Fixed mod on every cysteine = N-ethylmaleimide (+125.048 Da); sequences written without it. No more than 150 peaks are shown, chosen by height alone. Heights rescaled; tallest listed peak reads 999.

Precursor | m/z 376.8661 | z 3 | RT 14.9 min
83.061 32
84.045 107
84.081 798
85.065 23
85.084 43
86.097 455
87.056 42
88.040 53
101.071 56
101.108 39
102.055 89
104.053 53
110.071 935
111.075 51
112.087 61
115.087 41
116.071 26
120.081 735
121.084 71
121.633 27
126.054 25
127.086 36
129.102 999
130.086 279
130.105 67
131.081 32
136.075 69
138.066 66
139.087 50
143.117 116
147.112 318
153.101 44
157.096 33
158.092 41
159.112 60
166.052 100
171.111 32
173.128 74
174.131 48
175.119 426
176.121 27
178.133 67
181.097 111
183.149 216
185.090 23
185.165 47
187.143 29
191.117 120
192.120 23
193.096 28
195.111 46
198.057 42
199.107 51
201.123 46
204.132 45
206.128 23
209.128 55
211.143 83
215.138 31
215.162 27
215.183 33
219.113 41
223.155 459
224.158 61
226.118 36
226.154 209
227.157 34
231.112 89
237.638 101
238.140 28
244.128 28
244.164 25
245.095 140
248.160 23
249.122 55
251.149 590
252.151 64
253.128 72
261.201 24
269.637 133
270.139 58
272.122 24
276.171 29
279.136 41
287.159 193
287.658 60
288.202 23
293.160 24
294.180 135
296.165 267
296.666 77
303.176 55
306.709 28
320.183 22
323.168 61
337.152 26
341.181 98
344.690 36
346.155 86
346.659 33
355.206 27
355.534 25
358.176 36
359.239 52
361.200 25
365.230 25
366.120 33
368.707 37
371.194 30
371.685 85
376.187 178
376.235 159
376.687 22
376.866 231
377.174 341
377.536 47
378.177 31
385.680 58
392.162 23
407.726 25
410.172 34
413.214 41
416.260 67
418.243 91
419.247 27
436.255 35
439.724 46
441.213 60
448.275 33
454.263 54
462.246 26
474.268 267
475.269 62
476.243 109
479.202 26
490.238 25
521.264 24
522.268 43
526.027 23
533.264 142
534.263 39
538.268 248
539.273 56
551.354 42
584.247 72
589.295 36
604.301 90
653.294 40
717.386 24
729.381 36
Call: HLPKDPM[Oxidation]FK (confidence 0.99)
Formula: C52H81N13O13S; Intensity explained: 62%; Bonds covered: 6 of 8; Neutral mass: 1127.576 Da
Annotated peaks: 84.081 Imm-K-17, 85.084 Imm-K-17 M+1, 86.097 Imm-L/I, 88.040 Imm-D, 101.108 Imm-K, 104.053 Imm-M, 110.071 Imm-H, 111.075 Imm-H M+1, 120.081 Imm-F, 121.084 Imm-F M+1, 129.102 y1-18, 130.086 y1-17, 130.105 y1-18 M+1, 147.112 y1, 183.149 internal LP-28, 211.143 internal LP, 223.155 a2, 224.158 a2 M+1, 226.154 internal PK, 227.157 internal PK M+1, 237.638 y4-64^2, 238.140 y4-64^2 M+1, 244.128 internal KD, 245.095 internal PM[Oxidation], 251.149 b2, 252.151 b2 M+1, 269.637 y4^2, 270.139 y4^2 M+1, 276.171 y2-18, 287.159 b5-18^2, 287.658 b5-18^2 M+1, 294.180 y2, 296.165 b5^2, 296.666 b5^2 M+1, 341.181 internal PKD, 344.690 b6^2, 355.534 precursor-64^3, 371.194 precursor-17^3, 376.866 precursor^3, 392.162 internal PM[Oxidation]F, 407.726 y7-64^2, 439.724 y7^2, 441.213 y3, 454.263 internal LPKD, 474.268 y4-64, 475.269 y4-64 M+1, 538.268 y4, 539.273 y4 M+1, 589.295 y5-64, 653.294 y5, 717.386 y6-64

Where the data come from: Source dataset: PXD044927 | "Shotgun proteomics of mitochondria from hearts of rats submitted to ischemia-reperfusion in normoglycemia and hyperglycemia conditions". The sample is from Rattus norvegicus. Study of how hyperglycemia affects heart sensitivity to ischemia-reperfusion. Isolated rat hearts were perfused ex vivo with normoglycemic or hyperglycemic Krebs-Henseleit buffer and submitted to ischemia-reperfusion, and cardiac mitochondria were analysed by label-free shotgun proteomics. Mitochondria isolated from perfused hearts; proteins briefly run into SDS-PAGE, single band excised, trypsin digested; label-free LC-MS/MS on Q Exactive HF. Experimental condition: material: cardiac mitochondria; treatment: ex vivo ischemia-reperfusion; medium: hyperglycemic Krebs-Henseleit buffer. The enzyme used for digestion was trypsin. Tandem mass spectra were obtained on Q Exactive HF.